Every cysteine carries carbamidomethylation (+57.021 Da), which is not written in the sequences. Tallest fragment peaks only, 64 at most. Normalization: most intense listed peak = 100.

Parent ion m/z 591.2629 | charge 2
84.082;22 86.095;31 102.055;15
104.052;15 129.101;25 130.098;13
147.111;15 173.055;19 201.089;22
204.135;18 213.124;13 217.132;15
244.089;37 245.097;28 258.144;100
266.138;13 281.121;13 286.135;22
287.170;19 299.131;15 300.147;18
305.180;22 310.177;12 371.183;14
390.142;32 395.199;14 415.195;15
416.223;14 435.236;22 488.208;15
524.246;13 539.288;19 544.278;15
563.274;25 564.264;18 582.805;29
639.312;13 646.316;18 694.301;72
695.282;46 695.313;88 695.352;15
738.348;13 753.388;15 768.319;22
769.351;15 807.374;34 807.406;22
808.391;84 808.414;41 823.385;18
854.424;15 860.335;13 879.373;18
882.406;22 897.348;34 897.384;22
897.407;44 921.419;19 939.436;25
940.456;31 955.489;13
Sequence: GDAMIMEETGK
Estimated confidence: confident
Modifications: none
Chemical formula: C47H80N12O19S2
Monoisotopic mass: 1180.5104 Da
Bonds covered: 8 of 10
Protein: Proliferation-associated protein 2G4 (PA2G4, Q9UQ80)
Taxon: Homo sapiens
Stretches of unproven order: G1-D2
Peaks accounted for: y6 (694.301); b3 (244.089); imm(L/I) (86.095); y5 (563.274); y1-H2O (129.101); y3 (305.180); y7 (807.406); y3-H2O (287.170); y8-NH3 (921.419); b2 (173.055); y2 (204.135); y1 (147.111); b5 (488.208); imm(E) (102.055); imm(M) (104.052); y7-H2O++ (395.199)

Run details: The sample material stems from Homo sapiens. Sample conditions: strain: 201B7 induced pluripotent stem cell line (passage 32); material: cell lysate tryptic digest. Proteolysis: trypsin. MS/MS acquired on TripleTOF 5600.